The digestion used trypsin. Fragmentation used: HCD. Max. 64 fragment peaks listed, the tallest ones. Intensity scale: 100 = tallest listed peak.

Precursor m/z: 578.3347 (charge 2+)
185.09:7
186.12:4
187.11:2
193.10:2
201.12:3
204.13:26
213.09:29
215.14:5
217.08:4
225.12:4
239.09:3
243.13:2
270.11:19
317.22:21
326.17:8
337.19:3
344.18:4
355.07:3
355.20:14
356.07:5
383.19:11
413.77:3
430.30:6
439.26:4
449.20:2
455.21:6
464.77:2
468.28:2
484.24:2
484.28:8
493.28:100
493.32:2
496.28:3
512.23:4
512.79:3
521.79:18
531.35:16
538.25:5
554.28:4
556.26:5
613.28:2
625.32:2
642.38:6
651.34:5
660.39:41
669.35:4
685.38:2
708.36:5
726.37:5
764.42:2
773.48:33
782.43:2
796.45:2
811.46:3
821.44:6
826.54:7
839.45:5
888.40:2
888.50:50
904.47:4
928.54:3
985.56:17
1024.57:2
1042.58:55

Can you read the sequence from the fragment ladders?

Since the precursor at m/z 578.3347 has charge 2+, its neutral mass is 1154.655 Da.

y fragments, read from the C-terminus, starting with one water and one proton (19.018):
y2 204.13: +185.11 = a mass that would fit G + K
y3 317.22: +113.09 = L/I
y4 430.30: +113.08 = L/I
y5 531.35: +101.05 = T
y6 660.39: +129.04 = E
y7 773.48: +113.09 = L/I
y8 888.50: +115.02 = D
y9 985.56: +97.06 = P
y10 1042.58: +57.02 = G
Delta (MH+ - last y): 113.08 = L/I

b series, read from the N-terminus, starting from a proton (1.007):
b? 383.19: +382.18 = a stretch that the mass alone does not identify
b? 496.28: +113.09 = L/I
b? 625.32: +129.04 = E
b? 726.37: +101.05 = T
b? 839.45: +113.08 = L/I
From the end of the b ladder to the whole peptide (MH+, less water): 298.20 = a stretch that the mass alone does not identify

Putting the steps together: LGPDLETLL[185.11 Da]. This is not a full sequence. Each L may be isoleucine.

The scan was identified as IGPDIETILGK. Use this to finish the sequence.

GK weighs 185.116, for the gap of 185.11.
Peptide mass: 1154.655 Da (calculated).

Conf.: 99%
Ions assigned: 493.28 = y9++ | 1042.58 = y10 | 888.50 = y8 | 660.39 = y6 | 773.48 = y7 | 213.09 = internal PD | 204.13 = y2 | 317.22 = y3 | 270.11 = internal GPD | 521.79 = y10++ | 985.56 = y9 | 531.35 = y5 | 355.20 = a4 | 383.19 = b4 | 484.28 = y9-H2O++ | 326.17 = internal PDI | 185.09 = internal PD-CO | 430.30 = y4 | 821.44 = b8-H2O | 642.38 = y6-H2O | 455.21 = internal PDIE | 708.36 = b7-H2O | 726.37 = b7 | 215.14 = internal TI | 556.26 = internal PDIET | 839.45 = b8 | 344.18 = internal IET | 669.35 = internal PDIETI | 225.12 = internal IE-H2O | 186.12 = y2-H2O | 512.79 = y10-H2O++ | 496.28 = b5 | 811.46 = a8 | 468.28 = a5 | 1024.57 = y10-H2O | 243.13 = internal IE | 187.11 = y2-NH3 | 625.32 = b6